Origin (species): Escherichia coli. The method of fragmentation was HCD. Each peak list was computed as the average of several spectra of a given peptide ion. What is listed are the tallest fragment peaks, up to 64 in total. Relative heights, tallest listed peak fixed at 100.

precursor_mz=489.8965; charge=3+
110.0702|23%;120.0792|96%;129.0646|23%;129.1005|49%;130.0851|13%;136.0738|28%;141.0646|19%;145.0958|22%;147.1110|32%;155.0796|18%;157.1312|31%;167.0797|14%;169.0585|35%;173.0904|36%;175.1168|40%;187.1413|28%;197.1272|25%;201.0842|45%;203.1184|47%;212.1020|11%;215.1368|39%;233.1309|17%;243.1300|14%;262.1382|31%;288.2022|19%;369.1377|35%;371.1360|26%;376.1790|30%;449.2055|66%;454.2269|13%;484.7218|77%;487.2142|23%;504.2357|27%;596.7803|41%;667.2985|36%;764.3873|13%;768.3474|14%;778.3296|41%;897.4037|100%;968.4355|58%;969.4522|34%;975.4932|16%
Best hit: E(-18.01)GAELAFTYQNDK (confidence 0.99)
Modifications: cyclisation to pyroglutamate on E1
Matched intensity: 69%
Bond coverage: 8 of 12
Species: Escherichia coli
Residues the ladder does not order: E1-G2, A3-E4, L5-F7
Explained peaks:
120.0792	imm(F)
129.0646	int(GA)
129.1005	y1-H2O
130.0851	y1-NH3
136.0738	imm(Y)
141.0646	a2
147.1110	y1
169.0585	b2
173.0904	int(AE-CO)
201.0842	int(AE)
212.1020	a3
215.1368	int(EL-CO)
243.1300	int(EL)
262.1382	y2
369.1377	b4
376.1790	y3
449.2055	y7-H2O++
484.7218	y8-H2O++
487.2142	y4-NH3
504.2357	y4
667.2985	y5
768.3474	y6
897.4037	y7-H2O
968.4355	y8-H2O
969.4522	y8-H2O M+1